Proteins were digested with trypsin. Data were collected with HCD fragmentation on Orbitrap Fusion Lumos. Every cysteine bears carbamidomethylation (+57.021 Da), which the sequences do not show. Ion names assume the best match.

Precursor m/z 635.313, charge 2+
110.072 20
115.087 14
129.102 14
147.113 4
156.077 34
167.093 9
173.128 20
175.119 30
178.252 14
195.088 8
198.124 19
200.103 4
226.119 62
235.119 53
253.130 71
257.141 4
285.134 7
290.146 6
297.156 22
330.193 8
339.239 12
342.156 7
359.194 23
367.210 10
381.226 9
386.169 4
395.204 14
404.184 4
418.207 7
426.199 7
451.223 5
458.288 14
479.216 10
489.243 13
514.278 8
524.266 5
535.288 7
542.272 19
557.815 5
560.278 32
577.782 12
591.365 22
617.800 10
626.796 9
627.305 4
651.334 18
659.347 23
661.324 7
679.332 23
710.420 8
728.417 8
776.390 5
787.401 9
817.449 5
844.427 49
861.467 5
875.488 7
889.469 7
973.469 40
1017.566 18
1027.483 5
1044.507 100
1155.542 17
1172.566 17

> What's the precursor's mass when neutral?
First m/z − 1.00728, then × 2: 1268.611 Da.

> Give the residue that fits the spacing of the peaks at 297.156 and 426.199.
With a residue mass of 129.043, glutamate (E) matches the gap of 129.043.

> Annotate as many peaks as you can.
m/z 175.12: y1
m/z 198.12: a2
m/z 200.10: int QA
m/z 226.12: b2
m/z 290.15: y2
m/z 297.16: b3
m/z 386.17: int QAEG
m/z 418.21: y3
m/z 426.20: b4
m/z 489.24: y4
m/z 542.27: y5-H2O
m/z 560.28: y5
m/z 577.78: y11-H2O^2
m/z 626.80: p-NH3^2
m/z 659.35: y6
m/z 787.40: y7
m/z 844.43: y8
m/z 973.47: y9
m/z 1027.48: y10-NH3
m/z 1044.51: y10
m/z 1155.54: y11-NH3
m/z 1172.57: y11

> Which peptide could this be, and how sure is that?
PQAEGQVAAQDR
Confidence: 0.99
Runners-up: nothing close

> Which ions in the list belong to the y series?
y1, y2, y3, y4, y5, y6, y7, y8, y9, y10 and y11.

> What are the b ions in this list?
b2, b3 and b4.

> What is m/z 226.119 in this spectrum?
The peak at m/z 226.119 comes from b2, that is, the first 2 residues (PQ), charge 1+.

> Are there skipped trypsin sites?
Missed cleavages: none.